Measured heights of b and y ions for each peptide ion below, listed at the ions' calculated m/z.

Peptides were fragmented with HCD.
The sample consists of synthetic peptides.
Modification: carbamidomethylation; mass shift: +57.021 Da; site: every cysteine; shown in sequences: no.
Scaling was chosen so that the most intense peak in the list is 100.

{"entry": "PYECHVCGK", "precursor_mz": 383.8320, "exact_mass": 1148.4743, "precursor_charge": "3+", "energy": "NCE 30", "mass_to_charge": [147.1128,261.1234,364.1649,380.6651,463.2333,526.7180,600.2922,760.3229], "I": [100,22,95,27,34,82,24,37], "annotation": ["y1","b2","y3","y6++","y4","y8++","y5","y6"]}

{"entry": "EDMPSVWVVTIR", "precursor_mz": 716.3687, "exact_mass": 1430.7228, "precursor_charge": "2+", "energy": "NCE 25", "mass_to_charge": [175.1190,245.0768,288.2030,376.1173,389.2507,473.1701,488.3191,528.8137,560.2021,587.3875,594.3339,659.2705,773.4669,845.3498,872.5353,944.4182,959.5673,1043.4867,1056.6200,1187.6605], "I": [4,39,3,15,17,2,18,100,2,24,27,5,66,3,10,3,14,2,70,3], "annotation": ["y1","b2","y2","b3","y3","b4","y4","y9++","b5","y5","y10++","b6","y6","b7","y7","b8","y8","b9","y9","y10"]}

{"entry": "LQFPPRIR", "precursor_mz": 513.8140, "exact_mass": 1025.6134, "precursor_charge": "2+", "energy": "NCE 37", "mass_to_charge": [175.1190,242.1499,271.1821,288.2030,319.7085,389.2183,393.2427,457.2720,541.3569,638.4097,739.4250,785.4781,852.5090,913.5366], "I": [88,100,12,16,65,7,32,25,21,77,7,46,5,4], "annotation": ["y1","b2","y4++","y2","y5++","b3","y6++","y7++","y4","y5","b6","y6","b7","y7"]}

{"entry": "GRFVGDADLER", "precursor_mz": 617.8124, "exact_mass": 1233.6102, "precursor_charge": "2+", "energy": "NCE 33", "mass_to_charge": [175.1190,214.1299,304.1616,316.6612,361.1983,409.6932,417.2456,460.2667,517.2881,532.2725,589.3016,603.3097,632.3151,703.3522,718.3366,775.3581,818.3792,874.4265,931.4632,1021.4949,1060.5059], "I": [53,14,4,1,4,3,82,6,2,4,4,65,69,6,8,52,100,25,13,32,23], "annotation": ["y1","b2","y2","b6++","b3","b8++","y3","b4","b5","y4","y10++","y5","b6","b7","y6","y7","b8","y8","b9","y9","b10"]}

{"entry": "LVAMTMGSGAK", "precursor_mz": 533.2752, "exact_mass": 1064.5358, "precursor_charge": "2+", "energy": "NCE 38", "mass_to_charge": [147.1128,213.1598,218.1499,275.1714,284.1969,326.1602,362.2034,415.2374,419.2249,550.2654,651.3130,782.3535,791.3790,853.3906,952.4590], "I": [13,81,14,26,26,1,28,1,58,40,61,31,1,100,10], "annotation": ["y1","b2","y2","y3","b3","y7++","y4","b4","y5","y6","y7","y8","b8","y9","y10"]}

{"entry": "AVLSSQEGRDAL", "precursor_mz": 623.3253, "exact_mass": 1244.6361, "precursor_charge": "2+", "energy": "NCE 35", "mass_to_charge": [132.1019,171.1128,203.1390,284.1969,318.1660,371.2289,394.6985,438.2145,474.2671,481.7305,531.2885,538.2725,660.3311,788.3897,875.4218,962.4537,1043.5116,1075.5378,1114.5487,1174.6062], "I": [5,74,2,14,1,4,1,1,3,1,39,1,39,28,51,100,2,48,1,1], "annotation": ["y1","b2","y2","b3","y3","b4","y7++","y8++","y4","y9++","y5","y10++","y6","y7","y8","y9","b10","y10","b11","y11"]}